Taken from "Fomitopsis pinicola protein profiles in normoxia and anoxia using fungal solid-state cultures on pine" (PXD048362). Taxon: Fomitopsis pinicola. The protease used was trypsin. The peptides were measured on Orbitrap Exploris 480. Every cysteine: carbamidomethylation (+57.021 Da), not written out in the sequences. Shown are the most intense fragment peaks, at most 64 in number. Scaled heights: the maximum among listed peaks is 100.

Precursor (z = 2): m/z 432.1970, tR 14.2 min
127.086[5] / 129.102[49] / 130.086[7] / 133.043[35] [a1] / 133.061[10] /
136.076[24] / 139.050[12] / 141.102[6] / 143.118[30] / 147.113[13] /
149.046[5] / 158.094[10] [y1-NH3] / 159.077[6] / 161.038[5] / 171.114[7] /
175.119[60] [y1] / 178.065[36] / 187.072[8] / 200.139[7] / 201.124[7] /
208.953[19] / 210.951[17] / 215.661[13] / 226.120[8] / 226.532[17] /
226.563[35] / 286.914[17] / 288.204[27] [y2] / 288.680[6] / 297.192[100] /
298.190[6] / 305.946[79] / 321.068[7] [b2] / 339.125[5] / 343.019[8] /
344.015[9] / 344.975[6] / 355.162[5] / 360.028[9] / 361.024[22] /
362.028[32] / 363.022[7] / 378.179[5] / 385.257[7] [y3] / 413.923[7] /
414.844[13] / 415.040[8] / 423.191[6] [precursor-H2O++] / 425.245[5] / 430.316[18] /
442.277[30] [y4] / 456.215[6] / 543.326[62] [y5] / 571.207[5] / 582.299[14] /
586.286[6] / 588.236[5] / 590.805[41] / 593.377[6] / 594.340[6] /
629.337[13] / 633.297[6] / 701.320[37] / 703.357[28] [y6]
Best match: CCTGPIR
Reliability: 99%
Mass error: +0.6 ppm; Intensity explained: 24%; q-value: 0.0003